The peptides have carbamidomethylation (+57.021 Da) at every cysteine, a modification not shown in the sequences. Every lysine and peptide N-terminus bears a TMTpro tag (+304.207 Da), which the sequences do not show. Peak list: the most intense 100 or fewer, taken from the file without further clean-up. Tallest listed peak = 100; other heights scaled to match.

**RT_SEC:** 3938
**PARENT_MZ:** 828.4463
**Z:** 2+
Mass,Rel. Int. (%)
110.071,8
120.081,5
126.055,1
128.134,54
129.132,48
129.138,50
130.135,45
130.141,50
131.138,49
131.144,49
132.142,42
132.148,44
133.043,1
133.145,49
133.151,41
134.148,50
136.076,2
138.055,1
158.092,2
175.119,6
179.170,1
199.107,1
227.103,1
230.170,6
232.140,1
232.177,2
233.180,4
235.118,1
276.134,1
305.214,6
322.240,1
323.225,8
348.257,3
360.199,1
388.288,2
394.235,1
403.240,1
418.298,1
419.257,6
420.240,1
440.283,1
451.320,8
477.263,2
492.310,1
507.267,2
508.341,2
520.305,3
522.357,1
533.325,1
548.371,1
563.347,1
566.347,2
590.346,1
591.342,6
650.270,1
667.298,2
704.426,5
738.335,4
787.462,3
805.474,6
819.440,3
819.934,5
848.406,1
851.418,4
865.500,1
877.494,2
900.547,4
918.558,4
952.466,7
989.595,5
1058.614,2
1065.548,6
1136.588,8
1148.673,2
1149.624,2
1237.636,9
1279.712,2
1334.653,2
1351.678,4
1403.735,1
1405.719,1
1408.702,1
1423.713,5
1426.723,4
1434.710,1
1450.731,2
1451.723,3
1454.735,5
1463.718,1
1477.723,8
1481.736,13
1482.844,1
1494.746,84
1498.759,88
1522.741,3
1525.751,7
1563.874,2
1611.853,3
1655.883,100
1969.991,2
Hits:
  NTALTLACFQGR (confidence 99%)
PTMs: only the fixed ones | Elemental formula: C65[13C]7H119N19[15N]2O21S | Matched intensity: 71%
Ions assigned: {"120.081": "Imm-F", "128.134": "reporter", "129.132": "reporter", "129.138": "reporter", "130.135": "reporter", "130.141": "reporter", "131.138": "reporter", "131.144": "reporter", "132.142": "reporter", "132.148": "reporter", "133.043": "Imm-C(cam)", "133.145": "reporter", "133.151": "reporter", "134.148": "reporter", "158.092": "y1-NH3", "175.119": "y1", "232.140": "y2", "305.214": "cleaved tag", "360.199": "y3", "419.257": "b1", "492.310": "a2", "507.267": "y4", "520.305": "b2", "563.347": "a3", "591.342": "b3", "650.270": "y5-NH3", "667.298": "y5", "704.426": "b4", "738.335": "y6", "787.462": "b5-H2O", "805.474": "b5", "819.440": "prec-H2O 2+", "819.934": "prec-NH3 2+", "851.418": "y7", "900.547": "b6-H2O", "918.558": "b6", "952.466": "y8", "989.595": "b7", "1065.548": "y9", "1136.588": "y10", "1149.624": "b8", "1237.636": "y11", "1655.883": "prec"}

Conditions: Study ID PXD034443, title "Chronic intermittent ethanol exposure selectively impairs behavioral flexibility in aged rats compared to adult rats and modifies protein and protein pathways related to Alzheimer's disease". The specimen is from Rattus norvegicus. Sample conditions: material: hippocampus; time: aged (70 weeks old at start); tmt mix: ethanol gavage and water gavage rats; fraction: 11. Digest: trypsin. Spectra from Q Exactive HF.